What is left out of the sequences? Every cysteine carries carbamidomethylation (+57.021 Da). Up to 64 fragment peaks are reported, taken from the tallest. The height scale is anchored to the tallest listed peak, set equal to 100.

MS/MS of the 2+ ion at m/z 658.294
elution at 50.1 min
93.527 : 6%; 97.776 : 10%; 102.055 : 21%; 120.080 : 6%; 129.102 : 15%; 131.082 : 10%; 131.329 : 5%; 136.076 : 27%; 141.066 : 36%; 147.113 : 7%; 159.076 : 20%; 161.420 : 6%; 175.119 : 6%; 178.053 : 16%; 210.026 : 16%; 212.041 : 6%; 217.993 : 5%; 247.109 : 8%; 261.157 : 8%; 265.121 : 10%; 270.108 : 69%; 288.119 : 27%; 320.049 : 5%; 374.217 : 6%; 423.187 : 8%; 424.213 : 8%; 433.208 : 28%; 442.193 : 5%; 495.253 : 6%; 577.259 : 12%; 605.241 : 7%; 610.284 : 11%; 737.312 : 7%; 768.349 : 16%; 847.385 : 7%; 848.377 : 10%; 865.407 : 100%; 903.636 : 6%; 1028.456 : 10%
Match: GTEYPGTGEYNK
Conf.: 99%
Modifications: none; Matched intensity: 73%; Cleavages seen: 8 of 11; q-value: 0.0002; Precursor neutral mass: 1314.573 Da; Residues the ladder does not order: G1-T2, G6-T7, G8-E9
Peak assignments: y1 147.113, y2 261.157, y3 424.213, y5 610.284, y7 768.349, y8 865.407, y8^2 433.208, y9 1028.456, b2 159.076, b3 288.119, y1-H2O 129.102, y8-H2O 847.385, y8-NH3 848.377, b2-H2O 141.066, b3-H2O 270.108, a2 131.082, internal PGTGE 442.193, imm(E) 102.055, imm(Y) 136.076

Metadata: Sample origin: Arabidopsis thaliana. The sample: material: flowers, immunoprecipitated. Protease used: trypsin. Recorded on Q Exactive.